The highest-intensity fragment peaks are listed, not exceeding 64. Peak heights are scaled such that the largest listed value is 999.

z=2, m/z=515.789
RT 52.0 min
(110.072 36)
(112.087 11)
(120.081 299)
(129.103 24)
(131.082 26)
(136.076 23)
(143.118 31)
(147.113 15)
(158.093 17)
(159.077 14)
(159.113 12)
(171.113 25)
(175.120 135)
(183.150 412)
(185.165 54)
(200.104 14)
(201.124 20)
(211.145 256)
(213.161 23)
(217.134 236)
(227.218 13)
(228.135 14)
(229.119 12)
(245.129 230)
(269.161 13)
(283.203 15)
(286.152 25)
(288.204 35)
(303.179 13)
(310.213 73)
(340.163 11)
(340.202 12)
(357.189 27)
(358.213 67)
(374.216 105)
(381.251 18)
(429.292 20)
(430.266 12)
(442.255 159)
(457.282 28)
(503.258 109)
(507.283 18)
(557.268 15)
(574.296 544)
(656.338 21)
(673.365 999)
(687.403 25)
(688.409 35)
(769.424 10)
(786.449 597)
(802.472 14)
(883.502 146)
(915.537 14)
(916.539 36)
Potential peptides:
- FPIVAEAQR 99%
Mods: none
Molecular formula: C47H75N13O13
Explained intensity: 91%
Bond coverage: 8 of 8
Peaks accounted for:
175.120 → y1
303.179 → y2
374.216 → y3
503.258 → y4
574.296 → y5
673.365 → y6
786.449 → y7
883.502 → y8
442.255 → y8 2+
245.129 → b2
358.213 → b3
457.282 → b4
158.093 → y1-NH3
286.152 → y2-NH3
357.189 → y3-NH3
557.268 → y5-NH3
656.338 → y6-NH3
769.424 → y7-NH3
340.202 → b3-H2O
217.134 → a2
143.118 → internal VA-CO
171.113 → internal VA
183.150 → internal PI-CO
185.165 → internal IV-CO
200.104 → internal AQ
211.145 → internal PI
213.161 → internal IV
310.213 → internal PIV
381.251 → internal PIVA
112.087 → imm(R-NH3)
120.081 → imm(F)

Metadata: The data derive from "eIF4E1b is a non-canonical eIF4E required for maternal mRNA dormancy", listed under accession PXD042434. Organism: Danio rerio. Digestion of the proteins employed trypsin. Fragmentation was carried out by HCD.